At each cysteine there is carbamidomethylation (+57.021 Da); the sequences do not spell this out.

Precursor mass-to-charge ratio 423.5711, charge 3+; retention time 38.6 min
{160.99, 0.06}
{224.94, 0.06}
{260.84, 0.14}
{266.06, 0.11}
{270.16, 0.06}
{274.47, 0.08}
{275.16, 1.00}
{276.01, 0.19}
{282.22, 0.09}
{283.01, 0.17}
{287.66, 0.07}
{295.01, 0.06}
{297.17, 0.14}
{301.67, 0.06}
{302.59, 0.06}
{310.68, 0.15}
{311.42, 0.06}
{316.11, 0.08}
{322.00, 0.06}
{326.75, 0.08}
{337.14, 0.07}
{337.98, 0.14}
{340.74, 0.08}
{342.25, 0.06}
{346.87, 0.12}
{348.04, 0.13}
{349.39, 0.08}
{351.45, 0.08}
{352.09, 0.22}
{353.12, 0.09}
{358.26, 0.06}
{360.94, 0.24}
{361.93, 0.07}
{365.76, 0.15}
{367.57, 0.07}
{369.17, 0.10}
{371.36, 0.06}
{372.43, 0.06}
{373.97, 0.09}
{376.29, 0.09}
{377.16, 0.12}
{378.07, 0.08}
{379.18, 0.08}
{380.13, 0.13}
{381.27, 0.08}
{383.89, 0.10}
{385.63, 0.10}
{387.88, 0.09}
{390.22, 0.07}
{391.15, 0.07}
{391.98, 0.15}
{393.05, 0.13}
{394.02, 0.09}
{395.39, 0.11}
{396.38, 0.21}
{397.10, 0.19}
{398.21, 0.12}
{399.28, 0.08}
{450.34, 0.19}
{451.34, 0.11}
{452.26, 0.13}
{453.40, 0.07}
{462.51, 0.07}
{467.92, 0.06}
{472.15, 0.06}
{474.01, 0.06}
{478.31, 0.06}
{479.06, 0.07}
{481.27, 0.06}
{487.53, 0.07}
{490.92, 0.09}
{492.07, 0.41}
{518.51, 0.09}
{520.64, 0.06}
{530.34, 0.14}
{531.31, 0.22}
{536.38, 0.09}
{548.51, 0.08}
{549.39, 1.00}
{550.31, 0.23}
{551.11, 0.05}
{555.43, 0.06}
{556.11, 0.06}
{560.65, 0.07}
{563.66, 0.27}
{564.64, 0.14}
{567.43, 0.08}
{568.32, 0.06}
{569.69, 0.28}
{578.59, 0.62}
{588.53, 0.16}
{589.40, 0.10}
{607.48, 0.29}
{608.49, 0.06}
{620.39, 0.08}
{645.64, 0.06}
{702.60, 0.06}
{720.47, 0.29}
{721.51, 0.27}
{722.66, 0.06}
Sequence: IPHTVTAPTFGK (prob. 99%)
Mods: none; Elemental formula: C59H93N15O16; Mass error: -0.8 ppm; Matched intensity: 29%; Bonds covered: 5 of 11; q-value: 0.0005; Protein: Apolipoprotein B (APOB, A0A8V0XV56); Protein positions: 2737-2748; Precursor neutral mass: 1267.691 Da; Residues the ladder does not order: P2-V5, T9-K12
Peaks accounted for: {"275.16": "b5^2+ or y5^2+", "310.68": "y6^2+", "360.94": "b7^2+", "452.26": "y4", "548.51": "b5", "549.39": "y5", "550.31": "y5 13C", "578.59": "y11^2+", "620.39": "y6", "720.47": "b7"}

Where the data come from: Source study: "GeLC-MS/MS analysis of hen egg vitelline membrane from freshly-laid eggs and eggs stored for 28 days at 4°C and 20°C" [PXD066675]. The sample derives from Gallus gallus. Recorded for this sample: strain: Lohmann Tradition laying hens; material: egg vitelline membrane; time: 28 days storage; treatment: storage at 4 °C. Digestion: trypsin. MS used: LTQ Orbitrap Velos. Fragment m/z values are accurate only to about 0.5.